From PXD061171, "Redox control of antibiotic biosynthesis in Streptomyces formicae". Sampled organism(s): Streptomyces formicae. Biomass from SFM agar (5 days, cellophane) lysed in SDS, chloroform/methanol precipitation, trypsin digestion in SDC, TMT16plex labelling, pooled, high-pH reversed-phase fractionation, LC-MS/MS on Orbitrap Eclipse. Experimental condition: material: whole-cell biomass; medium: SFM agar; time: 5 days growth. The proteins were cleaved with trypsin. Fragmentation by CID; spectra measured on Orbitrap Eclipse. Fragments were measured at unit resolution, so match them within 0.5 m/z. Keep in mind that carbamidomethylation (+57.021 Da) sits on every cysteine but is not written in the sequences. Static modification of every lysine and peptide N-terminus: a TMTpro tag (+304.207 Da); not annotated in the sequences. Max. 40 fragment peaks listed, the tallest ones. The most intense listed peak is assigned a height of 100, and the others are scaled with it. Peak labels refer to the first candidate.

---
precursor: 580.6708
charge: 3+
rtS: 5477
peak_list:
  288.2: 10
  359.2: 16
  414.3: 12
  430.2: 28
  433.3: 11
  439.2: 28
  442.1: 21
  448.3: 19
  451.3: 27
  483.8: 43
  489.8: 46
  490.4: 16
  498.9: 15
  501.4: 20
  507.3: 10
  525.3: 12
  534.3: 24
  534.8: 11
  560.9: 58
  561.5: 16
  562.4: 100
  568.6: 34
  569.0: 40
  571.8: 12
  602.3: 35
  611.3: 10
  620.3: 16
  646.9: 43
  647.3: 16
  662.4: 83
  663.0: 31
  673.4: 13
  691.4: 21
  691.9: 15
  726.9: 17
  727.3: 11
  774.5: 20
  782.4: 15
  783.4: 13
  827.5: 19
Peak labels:
y2 +LR: 288.2
y3 +A: 359.2
y4 +A: 430.2
y5 +A: 501.4
y6 +T: 602.3
y7 +A: 673.4
b2 +GY: 525.3
b5 +LGS: 782.4
b7++ +LA: 483.8
b8++ +T: 534.3
b12++: 691.4
b13++ +A: 726.9
y9-H2O: 827.5
b2-H2O: 507.3
b9-H2O++: 560.9
b10-H2O++: 611.3
b11-H2O++: 646.9
b3-H2O or b10++: 620.3
y8 or b14-H2O++: 774.5
Putative peptide: GYLGSLATATAAALR
Certainty: very high
Mods: only the fixed ones
Formula: C71[13C]7H131N19[15N]2O23
Theoretical neutral mass: 1738.9902 Da
Precursor error: +0.2 ppm
Cleavages seen: 9 of 14
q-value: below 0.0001
Source protein: Transcriptional regulator, TetR family (KY5_3159c, A0A291Q9K3)
Precursor neutral mass: 1738.991 Da
Residues whose order the peaks leave open: G1-Y2, L3-S5, L6-A7, L14-R15